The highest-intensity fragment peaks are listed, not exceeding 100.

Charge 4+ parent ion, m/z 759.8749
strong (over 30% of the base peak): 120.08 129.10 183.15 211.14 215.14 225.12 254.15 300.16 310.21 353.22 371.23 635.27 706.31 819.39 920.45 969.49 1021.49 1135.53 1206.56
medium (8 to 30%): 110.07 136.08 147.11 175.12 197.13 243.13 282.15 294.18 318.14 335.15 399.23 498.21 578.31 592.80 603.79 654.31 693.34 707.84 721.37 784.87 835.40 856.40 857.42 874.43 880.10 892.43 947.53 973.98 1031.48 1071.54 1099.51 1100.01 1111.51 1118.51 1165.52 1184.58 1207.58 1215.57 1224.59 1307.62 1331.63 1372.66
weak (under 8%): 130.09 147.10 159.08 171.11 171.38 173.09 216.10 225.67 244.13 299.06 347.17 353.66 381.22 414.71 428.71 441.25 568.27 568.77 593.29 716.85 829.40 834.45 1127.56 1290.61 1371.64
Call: ELGVPIVMHDYLTGGFTANTTLAHYC[+57.0215]R, 0.99
PTMs: carbamidomethylation on C26
Mass error: +2.4 ppm
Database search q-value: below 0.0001
Protein: Ribulose bisphosphate carboxylase large chain (rbcL, P27065)
Measured neutral mass: 3035.470 Da
Order not fixed by the main ion series: E1-L2, P5-M8, H9-L12, G14-F16
Fragment matches:
110.07 imm. H
120.08 imm. F
136.08 imm. Y
159.08 internal TG
171.11 internal LG
173.09 internal TA
175.12 y1
183.15 internal PI-28
197.13 internal VP
211.14 internal PI
215.14 a2
216.10 internal NT
225.12 b2-18
243.13 b2
254.15 internal GVP
282.15 b3-18
300.16 b3
310.21 internal VPI
318.14 y4^2
335.15 y2
353.66 y5^2
371.23 a4
381.22 b4-18
399.23 b4
441.25 internal PIVM
498.21 y3
568.27 y9^2
568.77 y9^2 isotope
578.31 internal PIVMH
603.79 y10^2
635.27 y4
654.31 y11^2
693.34 internal PIVMHD
706.31 y5
784.87 y14^2
819.39 y6
835.40 y15^2
880.10 y23^3
920.45 y7
1021.49 y8
1099.51 y19^2
1100.01 y19^2 isotope
1118.51 y9-17
1135.53 y9
1206.56 y10
1307.62 y11

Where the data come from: The analysed material came from Solanum lycopersicum. Experimental condition: strain: Micro-Tom; material: stamens from 10 mm floral buds. Protease used: trypsin. Measurements were performed with Q Exactive as the instrument.